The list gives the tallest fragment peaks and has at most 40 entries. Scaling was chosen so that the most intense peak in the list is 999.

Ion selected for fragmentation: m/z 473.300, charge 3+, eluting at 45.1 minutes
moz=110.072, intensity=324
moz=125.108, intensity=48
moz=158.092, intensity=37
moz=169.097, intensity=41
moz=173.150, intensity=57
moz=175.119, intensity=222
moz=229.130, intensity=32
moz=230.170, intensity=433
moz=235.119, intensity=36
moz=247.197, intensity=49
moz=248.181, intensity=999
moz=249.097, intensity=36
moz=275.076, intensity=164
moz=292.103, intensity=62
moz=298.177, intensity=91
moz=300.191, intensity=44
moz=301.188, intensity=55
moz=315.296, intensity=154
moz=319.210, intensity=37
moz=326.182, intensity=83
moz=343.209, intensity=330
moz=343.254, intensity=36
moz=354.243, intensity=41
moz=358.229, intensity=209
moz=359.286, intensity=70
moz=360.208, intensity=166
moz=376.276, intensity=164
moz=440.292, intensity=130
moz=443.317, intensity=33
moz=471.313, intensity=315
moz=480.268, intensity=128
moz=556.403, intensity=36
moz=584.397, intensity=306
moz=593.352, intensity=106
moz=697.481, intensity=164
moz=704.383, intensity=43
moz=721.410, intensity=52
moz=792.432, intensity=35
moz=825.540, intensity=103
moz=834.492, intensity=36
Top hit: [+229.1629]-QLLLQLHPAR
Estimated confidence: near certain, 99%
Mods: a TMT 6/10/11-plex tag on the N-terminus
Calculated mass: 1416.8768 Da
Explained intensity: 56%
Cleavages seen: 8 of 9
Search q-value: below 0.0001
Measured neutral mass: 1416.878 Da
Order not fixed by the main ion series: P8-A9
Matched peaks:
moz=110.072, intensity=324, ion=Imm-H
moz=125.108, intensity=48, ion=none
moz=158.092, intensity=37, ion=y1-NH3
moz=169.097, intensity=41, ion=int(PA)
moz=173.150, intensity=57, ion=none
moz=175.119, intensity=222, ion=y1
moz=229.130, intensity=32, ion=y2-NH3
moz=230.170, intensity=433, ion=intact tag
moz=235.119, intensity=36, ion=int(HP)
moz=247.197, intensity=49, ion=none
moz=248.181, intensity=999, ion=none
moz=249.097, intensity=36, ion=none
moz=275.076, intensity=164, ion=none
moz=292.103, intensity=62, ion=none
moz=298.177, intensity=91, ion=none
moz=300.191, intensity=44, ion=none
moz=301.188, intensity=55, ion=none
moz=315.296, intensity=154, ion=none
moz=319.210, intensity=37, ion=none
moz=326.182, intensity=83, ion=y3-NH3
moz=343.209, intensity=330, ion=y3
moz=343.254, intensity=36, ion=none
moz=354.243, intensity=41, ion=none
moz=358.229, intensity=209, ion=b1
moz=359.286, intensity=70, ion=none
moz=360.208, intensity=166, ion=none
moz=376.276, intensity=164, ion=none
moz=440.292, intensity=130, ion=none
moz=443.317, intensity=33, ion=a2
moz=471.313, intensity=315, ion=b2
moz=480.268, intensity=128, ion=y4
moz=556.403, intensity=36, ion=a3
moz=584.397, intensity=306, ion=b3
moz=593.352, intensity=106, ion=y5
moz=697.481, intensity=164, ion=b4
moz=704.383, intensity=43, ion=y6-NH3
moz=721.410, intensity=52, ion=y6
moz=792.432, intensity=35, ion=none
moz=825.540, intensity=103, ion=b5
moz=834.492, intensity=36, ion=y7

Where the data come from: Sample species: Synechococcus elongatus PCC 7942 = FACHB-805. Sample conditions: strain: PCC 7942; method: TMT labelling, nanoLC-MS/MS Q Exactive HF-X, HCD DDA; mixed conditions: uninduced, 2 h induced, 4 h induced degron system (3 replicates each). The protease here was trypsin.